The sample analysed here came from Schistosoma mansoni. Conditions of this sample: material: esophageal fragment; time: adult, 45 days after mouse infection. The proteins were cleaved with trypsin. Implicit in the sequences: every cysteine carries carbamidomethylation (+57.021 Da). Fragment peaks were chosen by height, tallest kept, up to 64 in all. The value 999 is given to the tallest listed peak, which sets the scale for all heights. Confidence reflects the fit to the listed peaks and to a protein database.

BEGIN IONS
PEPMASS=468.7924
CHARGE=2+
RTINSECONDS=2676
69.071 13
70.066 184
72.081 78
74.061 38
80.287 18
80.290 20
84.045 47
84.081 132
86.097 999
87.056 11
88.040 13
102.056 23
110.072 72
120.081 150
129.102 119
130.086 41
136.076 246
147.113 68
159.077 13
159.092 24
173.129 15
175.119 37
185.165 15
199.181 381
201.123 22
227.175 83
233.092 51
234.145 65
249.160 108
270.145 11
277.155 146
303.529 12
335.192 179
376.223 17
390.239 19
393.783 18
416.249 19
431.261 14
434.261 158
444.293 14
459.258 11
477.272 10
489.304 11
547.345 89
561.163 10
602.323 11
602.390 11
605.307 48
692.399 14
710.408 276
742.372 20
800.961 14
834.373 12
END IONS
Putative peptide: LLYIVTSK (0.99)
Modifications: none; Chemical formula: C45H77N9O12; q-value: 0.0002; Measured neutral mass: 935.570 Da; Order taken from the database: none
Ions assigned: 86.097 is L/I immonium | 199.181 is a2 | 710.408 is y6 | 136.076 is Y immonium | 335.192 is y3 | 434.261 is y4 | 277.155 is internal LY | 84.081 is K-NH3 immonium | 129.102 is y1-H2O | 249.160 is internal LY-CO | 547.345 is y5 | 227.175 is b2 | 72.081 is V immonium | 147.113 is y1 | 234.145 is y2 | 130.086 is y1-NH3 | 74.061 is T immonium | 201.123 is internal VT | 416.249 is y4-H2O | 390.239 is b3 | 376.223 is internal YIV | 173.129 is internal VT-CO | 692.399 is y6-H2O | 489.304 is internal LYIV | 602.390 is b5 | 477.272 is internal YIVT